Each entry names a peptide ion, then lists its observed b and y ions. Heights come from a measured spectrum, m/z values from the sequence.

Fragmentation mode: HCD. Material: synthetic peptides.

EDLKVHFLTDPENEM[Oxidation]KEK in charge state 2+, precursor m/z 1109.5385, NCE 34
147.113	47	y1
245.077	437	b2
276.155	62	y2
358.161	312	b3
404.250	281	y3
486.256	234	b4
551.286	172	y4
585.324	734	b5
680.328	62	y5
722.383	375	b6
794.371	125	y6
817.380	109	y13^2
866.914	47	y14^2
869.452	281	b7
982.536	219	b8
987.504	94	y16^2
1020.467	999	y8
1083.583	62	b9
1135.494	94	y9
1198.610	593	b10
1236.541	78	y10
1349.625	125	y11
1424.706	62	b12
1496.694	109	y12
1633.753	109	y13

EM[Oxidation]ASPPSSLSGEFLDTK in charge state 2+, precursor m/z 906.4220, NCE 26
248.160	50	y2
277.085	80	b2
348.122	70	b3
363.187	40	y3
435.154	160	b4
476.271	30	y4
532.207	10	b5
623.340	30	y5
640.822	20	y12^2
689.348	999	y13^2
732.864	50	y14^2
809.404	50	y7
896.436	80	y8
916.408	10	b9
1009.520	40	y9
1096.552	40	y10
1183.584	30	y11
1280.637	150	y12
1377.690	709	y13
1464.722	80	y14
1535.759	70	y15

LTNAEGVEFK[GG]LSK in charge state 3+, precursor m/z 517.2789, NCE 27
147.113	390	y1
215.139	519	b2
234.145	330	y2
329.182	110	b3
347.229	370	y3
368.721	180	y5^2
400.219	90	b4
433.243	90	y6^2
482.777	90	y7^2
511.287	290	y8^2
575.809	140	y9^2
586.283	220	b6
589.367	440	y4
611.327	280	y10^2
668.349	689	y11^2
718.873	779	y12^2
736.435	699	y5
865.478	999	y6
964.546	130	y7
1021.568	579	y8
1150.610	320	y9
1221.647	100	y10

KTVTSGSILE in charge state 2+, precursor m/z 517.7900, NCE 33
148.060	949	y1
230.150	30	b2
261.145	649	y2
329.218	60	b3
331.179	20	b7^2
430.266	70	b4
574.320	90	b6
661.352	669	b7
774.436	999	b8
887.520	140	b9
906.478	20	y9

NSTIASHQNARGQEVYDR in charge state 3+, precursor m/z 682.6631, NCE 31
175.119	110	y1
202.082	110	b2
303.130	50	b3
547.273	10	y9^2
552.278	30	y4
604.294	60	y10^2
668.324	130	y11^2
736.853	210	y12^2
780.369	470	y13^2
797.390	10	b15^2
815.888	999	y14^2
866.400	20	y7
872.430	440	y15^2
922.954	280	y16^2
936.435	30	b17^2
966.470	50	y17^2

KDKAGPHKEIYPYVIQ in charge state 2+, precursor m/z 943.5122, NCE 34
147.076	949	y1
244.129	170	b2
260.160	779	y2
359.229	40	y3
372.224	100	b3
443.261	100	b4
496.270	70	b9^2
500.283	90	b5
552.812	90	b10^2
597.336	30	b6
619.345	230	y5
634.343	539	b11^2
682.870	420	b12^2
693.874	60	y11^2
734.394	270	b7
764.401	709	b13^2
782.408	70	y6
813.936	879	b14^2
862.489	230	b8
870.478	180	b15^2
991.532	190	b9
1104.616	420	b10
1267.679	999	b11
1364.732	40	b12
1527.795	180	b13
1626.864	290	b14
1739.948	40	b15

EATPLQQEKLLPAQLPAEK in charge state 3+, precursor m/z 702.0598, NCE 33
147.113	30	y1
201.087	170	b2
276.155	50	y2
302.135	50	b3
347.193	20	y3
427.243	310	y8^2
444.245	679	y4
483.785	30	y9^2
557.329	120	y5
685.388	100	y6
756.425	130	y7
768.389	20	b7
796.954	50	y14^2
853.478	999	y8
902.022	250	y16^2
952.546	60	y17^2
966.562	110	y9
1025.526	20	b9
1079.646	60	y10
1138.610	50	b10
1207.741	30	y11
1336.783	20	y12

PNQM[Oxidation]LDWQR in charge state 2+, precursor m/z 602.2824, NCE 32
175.119	310	y1
212.103	779	b2
303.178	220	y2
340.162	350	b3
432.705	10	y6^2
487.197	140	b4
489.257	999	y3
496.735	40	y7^2
553.756	110	y8^2
600.281	40	b5
604.284	669	y4
715.308	130	b6
717.368	719	y5
864.403	440	y6
992.462	360	y7
1106.505	410	y8

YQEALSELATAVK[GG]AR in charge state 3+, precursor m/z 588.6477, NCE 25
175.119	80	y1
246.156	150	y2
292.129	420	b2
294.185	110	y4^2
329.703	60	y5^2
380.227	210	y6^2
415.746	110	y7^2
421.172	120	b3
472.288	60	y8^2
488.294	420	y3
492.209	70	b4
536.809	40	y9^2
587.362	879	y4
605.293	160	b5
636.867	70	y11^2
658.399	569	y5
672.386	100	y12^2
736.907	450	y13^2
759.447	999	y6
800.936	60	y14^2
821.368	410	b7
830.484	529	y7
934.452	160	b8
943.568	100	y8
1005.489	80	b9
1159.643	60	y10

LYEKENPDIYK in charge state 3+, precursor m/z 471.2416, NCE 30
147.113	260	y1
277.155	270	b2
310.176	380	y2
318.174	440	y5^2
332.171	10	b5^2
375.195	60	y6^2
389.193	20	b6^2
406.197	60	b3
423.260	220	y3
503.764	90	y8^2
534.292	10	b4
538.287	190	y4
568.285	80	y9^2
635.340	999	y5
649.817	160	y10^2
663.335	30	b5
777.378	60	b6
989.457	30	b8
1006.520	60	y8
1135.563	20	y9

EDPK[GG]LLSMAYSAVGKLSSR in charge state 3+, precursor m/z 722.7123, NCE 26
245.077	333	b2
262.151	83	y2
452.764	83	y9^2
462.267	83	y4
534.296	83	y10^2
569.814	83	y11^2
635.335	250	y12^2
647.383	416	y6
678.851	832	y13^2
735.393	999	y14^2
746.452	167	y7
791.935	832	y15^2
817.489	83	y8
904.521	167	y9
913.004	83	y16^2
961.530	583	y17^2
1067.584	83	y10